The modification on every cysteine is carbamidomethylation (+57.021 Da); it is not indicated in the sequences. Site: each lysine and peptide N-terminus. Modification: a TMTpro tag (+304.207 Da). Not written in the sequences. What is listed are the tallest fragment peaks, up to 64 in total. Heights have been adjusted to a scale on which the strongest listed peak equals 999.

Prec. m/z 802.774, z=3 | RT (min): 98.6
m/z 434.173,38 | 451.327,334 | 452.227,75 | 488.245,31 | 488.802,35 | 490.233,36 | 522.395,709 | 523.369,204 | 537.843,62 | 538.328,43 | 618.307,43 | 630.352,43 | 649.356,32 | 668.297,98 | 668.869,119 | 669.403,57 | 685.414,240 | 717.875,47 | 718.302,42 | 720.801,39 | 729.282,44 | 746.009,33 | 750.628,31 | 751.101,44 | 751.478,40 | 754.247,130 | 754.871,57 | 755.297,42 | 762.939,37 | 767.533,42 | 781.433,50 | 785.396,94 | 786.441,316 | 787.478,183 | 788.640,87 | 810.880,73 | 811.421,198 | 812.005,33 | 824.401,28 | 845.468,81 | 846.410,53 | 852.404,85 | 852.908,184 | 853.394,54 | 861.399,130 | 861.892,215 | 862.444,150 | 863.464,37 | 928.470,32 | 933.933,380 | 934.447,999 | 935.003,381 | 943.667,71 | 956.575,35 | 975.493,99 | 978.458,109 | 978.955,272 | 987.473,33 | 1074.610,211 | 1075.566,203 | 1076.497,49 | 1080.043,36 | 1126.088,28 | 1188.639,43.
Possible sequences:
#1 DLDDVLVNFDGITYAK - near certain
Theoretical neutral mass: 2405.2975 Da
Observed mass: 2405.300 Da
Interpreted peaks:
m/z 451.33: y(1)
m/z 630.35: b(3)-H2O
m/z 685.41: y(3)
m/z 786.44: y(4)
m/z 862.44: b(5)
m/z 928.47: y(14)-H2O^2
m/z 956.58: y(6)
m/z 975.49: b(6)
m/z 1074.61: b(7)
m/z 1188.64: b(8)

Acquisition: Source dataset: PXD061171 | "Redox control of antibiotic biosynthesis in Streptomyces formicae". The sample was prepared from Streptomyces formicae. Sample details: material: whole-cell biomass; medium: SFM agar; time: 5 days growth. The digestion used trypsin. The fragmentation method was CID, and the measurements were made on Orbitrap Eclipse.